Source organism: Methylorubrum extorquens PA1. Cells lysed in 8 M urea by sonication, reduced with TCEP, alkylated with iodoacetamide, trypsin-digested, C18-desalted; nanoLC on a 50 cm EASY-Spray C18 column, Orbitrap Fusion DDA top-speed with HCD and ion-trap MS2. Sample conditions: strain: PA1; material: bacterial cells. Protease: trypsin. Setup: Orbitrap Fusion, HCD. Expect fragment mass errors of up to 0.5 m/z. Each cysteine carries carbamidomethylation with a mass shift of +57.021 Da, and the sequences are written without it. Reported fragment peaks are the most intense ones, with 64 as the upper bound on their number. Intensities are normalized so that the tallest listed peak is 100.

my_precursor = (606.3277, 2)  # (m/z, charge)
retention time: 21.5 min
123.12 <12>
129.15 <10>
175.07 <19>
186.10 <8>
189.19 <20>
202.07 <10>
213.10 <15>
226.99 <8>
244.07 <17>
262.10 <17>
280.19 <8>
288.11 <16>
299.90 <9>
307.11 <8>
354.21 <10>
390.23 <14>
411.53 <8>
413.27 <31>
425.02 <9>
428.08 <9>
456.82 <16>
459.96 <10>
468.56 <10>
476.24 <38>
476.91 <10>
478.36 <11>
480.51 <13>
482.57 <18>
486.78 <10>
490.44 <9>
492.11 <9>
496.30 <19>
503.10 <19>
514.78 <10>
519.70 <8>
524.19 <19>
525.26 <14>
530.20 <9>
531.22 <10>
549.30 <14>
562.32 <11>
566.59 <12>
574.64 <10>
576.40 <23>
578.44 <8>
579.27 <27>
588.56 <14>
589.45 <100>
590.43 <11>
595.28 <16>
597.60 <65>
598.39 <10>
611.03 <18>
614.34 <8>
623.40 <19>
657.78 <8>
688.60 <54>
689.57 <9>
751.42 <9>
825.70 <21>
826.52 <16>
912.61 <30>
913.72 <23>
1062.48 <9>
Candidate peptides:
- GGGQSHVITLSR, 0.99
Formula: C50H86N18O17; Error: -0.8 ppm; Explained intensity: 42%; Bond coverage: 7 of 11; Neutral mass: 1210.641 Da; Residues whose order the peaks leave open: G1-Q4, T9-L10
Assigned peaks: {"175.07": "y1", "262.10": "y2", "413.27": "y7^2", "456.82": "y8^2", "476.24": "y4", "524.19": "b6", "589.45": "y5", "590.43": "y5+i", "597.60": "precursor-H2O^2", "623.40": "b7", "688.60": "y6", "689.57": "y6+i", "825.70": "y7", "912.61": "y8"}